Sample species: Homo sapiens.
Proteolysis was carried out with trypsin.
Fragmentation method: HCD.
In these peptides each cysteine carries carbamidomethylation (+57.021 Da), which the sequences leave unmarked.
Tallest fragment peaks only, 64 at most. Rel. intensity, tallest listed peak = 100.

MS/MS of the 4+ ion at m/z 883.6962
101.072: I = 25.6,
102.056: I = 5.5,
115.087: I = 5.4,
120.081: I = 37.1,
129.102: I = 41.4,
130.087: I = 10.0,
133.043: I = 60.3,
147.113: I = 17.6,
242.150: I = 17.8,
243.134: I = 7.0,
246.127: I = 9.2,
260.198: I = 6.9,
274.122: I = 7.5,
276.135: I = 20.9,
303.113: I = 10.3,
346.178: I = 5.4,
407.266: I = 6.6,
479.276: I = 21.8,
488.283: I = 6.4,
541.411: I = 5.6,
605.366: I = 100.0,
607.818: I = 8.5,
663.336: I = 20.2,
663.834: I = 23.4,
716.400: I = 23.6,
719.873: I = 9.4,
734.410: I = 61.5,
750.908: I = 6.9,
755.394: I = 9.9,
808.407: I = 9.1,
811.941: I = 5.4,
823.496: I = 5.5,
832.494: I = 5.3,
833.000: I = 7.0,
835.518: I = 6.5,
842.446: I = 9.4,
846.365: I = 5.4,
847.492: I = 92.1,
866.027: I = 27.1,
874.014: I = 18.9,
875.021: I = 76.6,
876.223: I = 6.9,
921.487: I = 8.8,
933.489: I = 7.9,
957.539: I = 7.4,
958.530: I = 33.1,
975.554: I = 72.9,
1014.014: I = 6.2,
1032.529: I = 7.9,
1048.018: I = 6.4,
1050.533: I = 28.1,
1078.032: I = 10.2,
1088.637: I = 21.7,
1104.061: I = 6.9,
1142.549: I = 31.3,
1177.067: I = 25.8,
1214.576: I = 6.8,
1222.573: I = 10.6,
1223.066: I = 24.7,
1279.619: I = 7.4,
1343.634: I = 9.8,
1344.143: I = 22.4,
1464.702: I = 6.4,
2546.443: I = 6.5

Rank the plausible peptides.
AACYTKLLEFQLALKDCEECIQLEPTFIK
Est. probability: 99%

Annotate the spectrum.
| m/z | ion |
|---|---|
| 605.366 | y5 |
| 847.492 | y7 |
| 975.554 | y8 |
| 734.410 | y6 |
| 133.043 | immonium C(cam) |
| 129.102 | y1-18 |
| 120.081 | immonium F |
| 958.530 | y8-17 |
| 1142.549 | b19(2+) |
| 1050.533 | b9 |
| 101.072 | immonium Q |
| 1223.066 | b20(2+) M+1 |
| 716.400 | y6-18 |
| 663.834 | b11(2+) M+1 |
| 479.276 | y8-18(2+) |
| 1088.637 | y9 |
| 276.135 | internal FQ |
| 663.336 | b11(2+) |
| 242.150 | internal QL |
| 147.113 | y1 |
| 1222.573 | b20(2+) |
| 303.113 | b3 |
| 1078.032 | b18(2+) |
| 130.087 | y1-17 |
| 755.394 | b13(2+) |
| 719.873 | b12(2+) |
| 246.127 | internal CI-28 |
| 808.407 | b7 |
| 921.487 | b8 |
| 1032.529 | b9-18 |
| 933.489 | b16(2+) |
| 274.122 | internal CI |
| 957.539 | y8-18 |
| 243.134 | internal LE |
| 1104.061 | y18(2+) |
| 260.198 | y2 |
| 407.266 | y3 |
| 488.283 | y8(2+) |
| 102.056 | immonium E |
| 811.941 | b14(2+) |
| 115.087 | a2 |
| 346.178 | internal PTF |

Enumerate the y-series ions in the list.
y1, y2, y3, y5, y6, y7, y8, y9 and y18.